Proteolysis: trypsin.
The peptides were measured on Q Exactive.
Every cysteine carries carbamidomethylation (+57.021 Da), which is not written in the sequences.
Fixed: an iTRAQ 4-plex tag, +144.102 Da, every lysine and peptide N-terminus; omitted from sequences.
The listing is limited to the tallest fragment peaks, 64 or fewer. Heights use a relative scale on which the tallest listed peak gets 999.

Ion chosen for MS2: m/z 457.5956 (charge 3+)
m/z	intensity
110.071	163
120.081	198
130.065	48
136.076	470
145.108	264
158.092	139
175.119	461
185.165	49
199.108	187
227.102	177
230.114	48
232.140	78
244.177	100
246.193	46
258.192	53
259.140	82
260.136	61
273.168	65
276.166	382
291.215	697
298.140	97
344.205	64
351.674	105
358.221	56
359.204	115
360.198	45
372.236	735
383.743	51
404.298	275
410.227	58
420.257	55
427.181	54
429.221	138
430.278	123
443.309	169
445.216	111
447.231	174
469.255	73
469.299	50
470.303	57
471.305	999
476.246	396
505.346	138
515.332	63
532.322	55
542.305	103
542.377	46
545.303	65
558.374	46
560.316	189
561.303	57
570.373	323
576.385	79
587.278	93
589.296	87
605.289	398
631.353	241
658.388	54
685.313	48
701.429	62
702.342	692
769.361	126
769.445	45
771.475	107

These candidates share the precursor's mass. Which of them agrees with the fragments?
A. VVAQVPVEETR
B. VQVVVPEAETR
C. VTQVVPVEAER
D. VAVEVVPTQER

Selected: B, VQVVVPEAETR. b and y ion matches: 3 for A, 10 for B, 2 for C and 2 for D.

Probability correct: 99%
Peak assignments: 175.119 y1 +R, 276.166 y2 +T, 476.246 y4 +AE, 605.289 y5 +E, 702.342 y6 +P, 351.674 y6 2+, 244.177 b1 +V, 372.236 b2 +Q, 471.305 b3 +V, 570.373 b4 +V, 158.092 y1-NH3, 259.140 y2-NH3, 230.114 y4-NH3 2+, 587.278 y5-H2O, 685.313 y6-NH3, 443.309 a3, 542.377 a4, 199.108 internal-PE-CO, 227.102 internal-PE, 298.140 internal-PEA, 427.181 internal-PEAE, 145.108 whole tag